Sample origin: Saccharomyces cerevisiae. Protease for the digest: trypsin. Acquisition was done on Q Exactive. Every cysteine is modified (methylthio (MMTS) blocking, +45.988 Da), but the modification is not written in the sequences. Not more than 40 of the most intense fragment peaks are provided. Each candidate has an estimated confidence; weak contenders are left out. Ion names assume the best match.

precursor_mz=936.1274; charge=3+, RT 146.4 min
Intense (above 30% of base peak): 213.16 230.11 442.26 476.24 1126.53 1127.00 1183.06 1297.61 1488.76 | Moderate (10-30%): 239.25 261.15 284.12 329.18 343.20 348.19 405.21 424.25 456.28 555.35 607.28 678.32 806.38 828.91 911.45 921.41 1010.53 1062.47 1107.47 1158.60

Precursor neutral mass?
The neutral mass is 2805.360 Da, from (m/z − 1.00728) × 3.

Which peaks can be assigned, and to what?
| m/z | ion |
|---|---|
| 261.15 | y2 +NK |
| 348.19 | y3 +S |
| 405.21 | y4 +G |
| 476.24 | y5 +A |
| 607.28 | y6 +M |
| 678.32 | y7 +A |
| 806.38 | y8 +Q |
| 921.41 | y9 +D |
| 1107.47 | y11 +AD |
| 1062.47 | y19++ |
| 1183.06 | y22++ +LGA |
| 1297.61 | y24++ +TQ |
| 213.16 | b2 +IV |
| 442.26 | b4 +TQ |
| 555.35 | b5 +L |
| 230.11 | y5-NH3++ |
| 424.25 | b4-H2O |
| 329.18 | internal VTQ |
| 343.20 | internal TQL |

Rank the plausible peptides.
IVTQLGANELFDRLEADDQAMAGSNK (confident)

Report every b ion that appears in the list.
b2, b4 and b5.

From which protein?
NADPH-dependent diflavin oxidoreductase 1 (TAH18, Q12181), residues 125 to 150.

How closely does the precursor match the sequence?
The deviation from the calculated m/z of 936.1274 is 0.0 ppm.

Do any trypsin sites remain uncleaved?
The count is 1, after R13.